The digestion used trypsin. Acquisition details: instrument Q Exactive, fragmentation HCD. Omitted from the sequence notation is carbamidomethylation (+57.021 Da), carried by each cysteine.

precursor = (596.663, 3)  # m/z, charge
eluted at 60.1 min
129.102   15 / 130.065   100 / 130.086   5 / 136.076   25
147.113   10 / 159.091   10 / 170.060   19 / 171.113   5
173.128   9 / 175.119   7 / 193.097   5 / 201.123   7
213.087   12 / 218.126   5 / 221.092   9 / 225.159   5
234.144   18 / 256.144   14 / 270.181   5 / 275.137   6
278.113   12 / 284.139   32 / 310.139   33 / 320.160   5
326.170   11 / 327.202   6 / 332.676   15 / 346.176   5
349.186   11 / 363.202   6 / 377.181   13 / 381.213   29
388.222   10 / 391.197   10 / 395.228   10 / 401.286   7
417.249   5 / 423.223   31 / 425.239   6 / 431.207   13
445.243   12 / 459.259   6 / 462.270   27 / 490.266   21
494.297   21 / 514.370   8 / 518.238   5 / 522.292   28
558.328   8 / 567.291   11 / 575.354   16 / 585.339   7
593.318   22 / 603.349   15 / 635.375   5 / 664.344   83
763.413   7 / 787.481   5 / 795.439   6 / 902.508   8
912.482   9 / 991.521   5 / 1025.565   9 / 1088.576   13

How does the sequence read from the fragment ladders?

The precursor ion (m/z 596.663, charge 3+) has a neutral mass of 1786.967 Da.

y ions, from the C-terminus, starting at water plus a proton (19.018):
y1 147.113: +128.095 = K
y2 234.144: +87.031 = S
y3 381.213: +147.069 = F
y4 567.291: +186.078 = W
y5 664.344: +97.053 = P
y6 763.413: +99.069 = V
y8 991.521: +228.108 = a gap, perhaps D + L/I, or E + V, or M + P
y9 1088.576: +97.055 = P
Delta mass, final y ion to intact peptide (MH+): 699.40 = a stretch of undetermined residues

The b ions, taken from the N-terminus, build up from a proton (1.007):
b2 171.113: +170.106 = a gap, perhaps A + V, or G + L/I
b4 391.197: +220.084 = a gap, perhaps G + Y
b5 490.266: +99.069 = V
b6 603.349: +113.083 = L/I
b? 912.482: +309.133 = a stretch of undetermined residues
b? 1025.565: +113.083 = L/I

From b 603.349, y 1088.576 and the neutral mass: 97.06 = P
From b 912.482, y 991.521 and the neutral mass: 115.02 = D

Sequence with mass gaps: {170.106}{220.084}VLPPDLVPWFSK. L is written for L/I.

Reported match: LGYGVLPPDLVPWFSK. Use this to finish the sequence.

170.106: LG, 170.106 by calculation
220.084: YG, 220.085 by calculation
Peptide mass: 1786.966 Da (calculated).

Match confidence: 99%
Ions assigned:
- y1 +K, 147.113
- y2 +S, 234.144
- y3 +F, 381.213
- y4 +W, 567.291
- y5 +P, 664.344
- y5^2+, 332.676
- y6 +V, 763.413
- y8 +DL, 991.521
- y9 +P, 1088.576
- y10^2+ +P, 593.318
- b2 +LG, 171.113
- b4 +YG, 391.197
- b5 +V, 490.266
- b6 +L, 603.349
- b9 +PPD, 912.482
- b10 +L, 1025.565
- y1-H2O, 129.102
- y1-NH3, 130.086
- y3-H2O, 363.202
- b6-H2O, 585.339
- a5, 462.270
- a6, 575.354
- internal GVL, 270.181
- internal GYG, 278.113
- internal PPD, 310.139
- internal YGV, 320.160
- internal PDL, 326.170
- internal GYGV, 377.181
- internal LPPD, 423.223
- internal PDLV, 425.239
- internal PWF, 431.207
- internal PWFS, 518.238
- internal PPDLV, 522.292
- imm Y, 136.076
- imm W, 159.091